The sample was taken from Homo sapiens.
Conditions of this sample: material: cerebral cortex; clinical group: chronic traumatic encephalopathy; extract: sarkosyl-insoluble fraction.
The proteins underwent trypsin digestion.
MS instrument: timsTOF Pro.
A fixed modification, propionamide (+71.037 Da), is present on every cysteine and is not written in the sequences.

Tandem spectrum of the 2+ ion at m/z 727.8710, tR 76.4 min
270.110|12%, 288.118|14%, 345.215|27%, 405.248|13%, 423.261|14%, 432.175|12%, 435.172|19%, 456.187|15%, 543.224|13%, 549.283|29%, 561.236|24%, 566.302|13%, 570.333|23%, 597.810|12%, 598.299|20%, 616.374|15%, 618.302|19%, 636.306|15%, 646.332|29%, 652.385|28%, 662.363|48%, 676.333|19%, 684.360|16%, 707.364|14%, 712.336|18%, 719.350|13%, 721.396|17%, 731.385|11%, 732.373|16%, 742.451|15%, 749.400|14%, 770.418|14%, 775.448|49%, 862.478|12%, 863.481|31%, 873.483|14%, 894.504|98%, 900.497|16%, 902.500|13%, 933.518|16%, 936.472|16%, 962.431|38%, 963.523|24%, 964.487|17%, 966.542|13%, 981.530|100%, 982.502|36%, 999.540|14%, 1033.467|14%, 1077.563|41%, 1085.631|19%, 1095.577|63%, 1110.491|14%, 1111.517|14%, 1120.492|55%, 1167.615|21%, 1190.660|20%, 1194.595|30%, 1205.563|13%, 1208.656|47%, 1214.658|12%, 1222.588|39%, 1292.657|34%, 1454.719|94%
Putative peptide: YPCFMGINIPTK
Match probability: 90%
Mods: only the fixed ones; Chemical formula: C67H103N15O17S2; Intensity explained: 17%; Observed mass: 1453.727 Da; Stretches of unproven order: G6-I9, P10-K12
Annotation: 345.215 is y3, 435.172 is b3, 597.810 is y10 2+, 646.332 is y11 2+, 719.350 is prec-NH3 2+, 742.451 is y7, 873.483 is y8, 1110.491 is b9, 1194.595 is y10, 1454.719 is prec